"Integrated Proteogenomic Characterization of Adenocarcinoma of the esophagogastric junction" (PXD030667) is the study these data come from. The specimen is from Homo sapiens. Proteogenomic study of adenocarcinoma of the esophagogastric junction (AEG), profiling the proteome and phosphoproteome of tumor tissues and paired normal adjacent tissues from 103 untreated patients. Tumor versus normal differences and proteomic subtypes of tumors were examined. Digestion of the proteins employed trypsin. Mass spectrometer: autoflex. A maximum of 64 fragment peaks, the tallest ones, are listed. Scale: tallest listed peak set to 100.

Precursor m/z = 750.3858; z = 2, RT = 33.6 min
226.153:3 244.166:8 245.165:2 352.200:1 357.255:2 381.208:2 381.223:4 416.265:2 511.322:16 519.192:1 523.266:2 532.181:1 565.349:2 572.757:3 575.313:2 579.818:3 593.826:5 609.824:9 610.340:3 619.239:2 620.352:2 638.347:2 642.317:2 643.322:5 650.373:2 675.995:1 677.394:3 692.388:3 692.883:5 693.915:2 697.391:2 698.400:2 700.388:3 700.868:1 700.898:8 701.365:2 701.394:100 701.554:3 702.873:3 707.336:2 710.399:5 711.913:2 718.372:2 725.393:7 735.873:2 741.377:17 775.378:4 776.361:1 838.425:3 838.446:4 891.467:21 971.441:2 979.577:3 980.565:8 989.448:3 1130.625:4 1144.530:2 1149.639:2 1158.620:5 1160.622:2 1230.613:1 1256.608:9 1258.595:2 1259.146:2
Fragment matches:
244.166	y2
357.255	y3
511.322	y5
775.378	y7
725.393	b7
989.448	b9
1256.608	b12
677.394	y7-H3PO4
620.352	b6-H2O
891.467	b9-H3PO4
971.441	b9-H2O
1158.620	b12-H3PO4
579.818	b12-H3PO4^2
701.394	precursor-H3PO4^2
741.377	precursor-H2O^2
Peptide matches:
1. RPSLPSSPS[Phospho]PGLPK (prob. 90%)
Mods: phosphorylation on S9
Bonds covered: 4 of 13
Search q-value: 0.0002
Organism: Homo sapiens